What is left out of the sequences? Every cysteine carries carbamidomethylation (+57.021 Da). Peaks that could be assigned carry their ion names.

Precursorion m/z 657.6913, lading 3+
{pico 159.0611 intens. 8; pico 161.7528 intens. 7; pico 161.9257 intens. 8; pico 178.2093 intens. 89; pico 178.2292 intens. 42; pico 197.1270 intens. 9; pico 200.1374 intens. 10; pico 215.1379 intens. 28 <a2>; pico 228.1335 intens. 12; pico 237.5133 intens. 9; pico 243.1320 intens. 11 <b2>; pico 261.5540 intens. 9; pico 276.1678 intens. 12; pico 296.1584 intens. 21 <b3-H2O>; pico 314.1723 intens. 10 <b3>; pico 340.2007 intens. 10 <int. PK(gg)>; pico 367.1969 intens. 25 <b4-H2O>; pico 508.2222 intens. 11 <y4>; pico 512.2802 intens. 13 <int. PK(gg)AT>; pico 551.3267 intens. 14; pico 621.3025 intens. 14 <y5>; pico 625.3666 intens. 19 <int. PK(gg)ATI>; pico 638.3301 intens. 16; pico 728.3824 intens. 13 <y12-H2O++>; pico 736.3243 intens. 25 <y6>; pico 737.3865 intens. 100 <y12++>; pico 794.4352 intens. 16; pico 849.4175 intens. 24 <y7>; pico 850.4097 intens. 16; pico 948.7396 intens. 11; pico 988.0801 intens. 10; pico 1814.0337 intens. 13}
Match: ELAALPK(gg)ATILDLSCNK - 0.90
Modifications: a diglycine remnant of ubiquitin on K7
Theoretical neutral mass: 1970.0507 Da
Precursor mass error: +0.7 ppm
Share of listed intensity explained: 51%
Bonds covered: 7 of 16
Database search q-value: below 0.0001
Organism: Homo sapiens
Precursor neutral mass: 1970.052 Da
Order taken from the database: E1-L2, A4-L5, P6-I10, S14-K17

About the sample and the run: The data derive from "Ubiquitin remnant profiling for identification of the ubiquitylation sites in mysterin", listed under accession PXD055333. The analysed material came from Homo sapiens. The sample: strain: HEK293T; material: cells; extract: K-ε-GG ubiquitin remnant peptide enrichment. Peptides were produced with trypsin as the protease. Fragmentation by HCD; spectra measured on Orbitrap Fusion Lumos.